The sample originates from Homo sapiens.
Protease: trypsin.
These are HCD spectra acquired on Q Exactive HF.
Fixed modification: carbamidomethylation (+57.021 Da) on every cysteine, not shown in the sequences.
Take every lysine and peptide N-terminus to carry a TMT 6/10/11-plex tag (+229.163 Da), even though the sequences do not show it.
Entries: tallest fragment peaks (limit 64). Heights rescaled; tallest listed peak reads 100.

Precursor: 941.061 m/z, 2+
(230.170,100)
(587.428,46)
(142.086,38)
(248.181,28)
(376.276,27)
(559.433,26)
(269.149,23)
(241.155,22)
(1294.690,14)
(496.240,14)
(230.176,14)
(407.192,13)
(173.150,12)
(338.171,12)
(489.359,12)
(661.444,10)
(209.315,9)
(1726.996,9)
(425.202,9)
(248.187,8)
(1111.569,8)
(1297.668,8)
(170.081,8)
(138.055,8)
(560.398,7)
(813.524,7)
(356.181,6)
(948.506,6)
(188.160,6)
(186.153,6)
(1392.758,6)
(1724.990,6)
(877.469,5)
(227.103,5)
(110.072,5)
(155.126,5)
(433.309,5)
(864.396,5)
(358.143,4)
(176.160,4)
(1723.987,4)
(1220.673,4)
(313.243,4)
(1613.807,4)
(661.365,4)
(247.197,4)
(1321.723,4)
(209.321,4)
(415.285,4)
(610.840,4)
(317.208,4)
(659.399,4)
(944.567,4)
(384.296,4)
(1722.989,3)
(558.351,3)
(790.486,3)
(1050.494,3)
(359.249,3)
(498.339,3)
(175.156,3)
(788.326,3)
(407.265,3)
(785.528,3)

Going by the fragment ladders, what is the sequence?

The neutral mass calculated from the precursor m/z 941.061 and charge 2+ is 1880.107 Da.

From the C-terminus, the y series, with water plus one proton (19.018) as its origin:
y1 376.276: +357.258 = K(+229.16)
y2 489.359: +113.083 = L/I
y3 560.398: +71.039 = A
y4 661.444: +101.046 = T
y5 790.486: +129.042 = E
y ion 1294.690: +504.204 = an unresolved gap
Delta (MH+ - last y): 586.42 = K(+229.16) with the terminal +229.16

Take a proton (1.007) as the start and read the b series from the N-terminus:
b1 587.428: +586.421 = K(+229.16) with the terminal +229.16
b3 813.524: +226.096 = perhaps E + P (order unknown)
b4 944.567: +131.043 = M
b6 1220.673: +276.106 = perhaps E + F (order unknown)
b7 1321.723: +101.050 = T
b8 1392.758: +71.035 = A
The last b ion falls 470.35 short of MH+ minus water, which corresponds to perhaps K(+229.16) + L/I (order unknown)

The complement of y 790.486 lies 147.07 from b 944.567: F

Result: K{226.096}MFETALK, incomplete where a mass is shown. L stands for leucine or isoleucine, which have the same mass.

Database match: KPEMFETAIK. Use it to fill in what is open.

226.096 Da is PE, whose residues add up to 226.095.
The whole peptide comes to 1880.105 Da, against 1880.107 measured.

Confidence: 0.99
Marked peaks: 376.276 -> y1, 489.359 -> y2, 560.398 -> y3, 661.444 -> y4, 790.486 -> y5, 1294.690 -> y9, 587.428 -> b1, 813.524 -> b3, 944.567 -> b4, 1220.673 -> b6, 610.840 -> b6++, 1321.723 -> b7, 661.365 -> b7++, 1392.758 -> b8, 359.249 -> y1-NH3, 559.433 -> a1, 785.528 -> a3, 358.143 -> internal PEM, 230.170 -> intact tag